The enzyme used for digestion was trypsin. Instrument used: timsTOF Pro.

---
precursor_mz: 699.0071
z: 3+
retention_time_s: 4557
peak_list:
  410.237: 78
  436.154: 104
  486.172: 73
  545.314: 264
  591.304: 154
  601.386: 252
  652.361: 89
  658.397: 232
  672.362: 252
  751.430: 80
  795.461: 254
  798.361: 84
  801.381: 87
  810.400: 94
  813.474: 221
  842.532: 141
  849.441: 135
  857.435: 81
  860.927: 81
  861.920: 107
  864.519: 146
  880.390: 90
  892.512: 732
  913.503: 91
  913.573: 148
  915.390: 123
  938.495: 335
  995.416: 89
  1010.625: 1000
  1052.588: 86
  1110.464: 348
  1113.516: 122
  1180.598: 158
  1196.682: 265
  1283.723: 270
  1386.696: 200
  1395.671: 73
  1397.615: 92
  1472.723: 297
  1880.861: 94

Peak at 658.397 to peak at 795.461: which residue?
The interval measures 137.064 and matches histidine (H), residue mass 137.059.

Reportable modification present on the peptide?
Yes, as follows: carbamidomethylation on C3.

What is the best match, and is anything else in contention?
LTC[+57.0215]TFSGFSSDPHLAWIR
Reliability: very strong

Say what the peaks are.
y_4 (545.314); y_10(2+) (591.304); y_5 (658.397); y_6 (795.461); y_14(2+) (810.400); y_15(2+) (860.927); y_7 (892.512); y_13 (1472.723); y_16 (1880.861)
Probable second peptide in the scan: ISDAPAQIIEVLK, charge 2, m/z 698.91; its peaks: y_5 (601.386); y_7 (842.532); y_8 (913.573); y_9 (1010.625); y_11 (1196.682); y_12 (1283.723)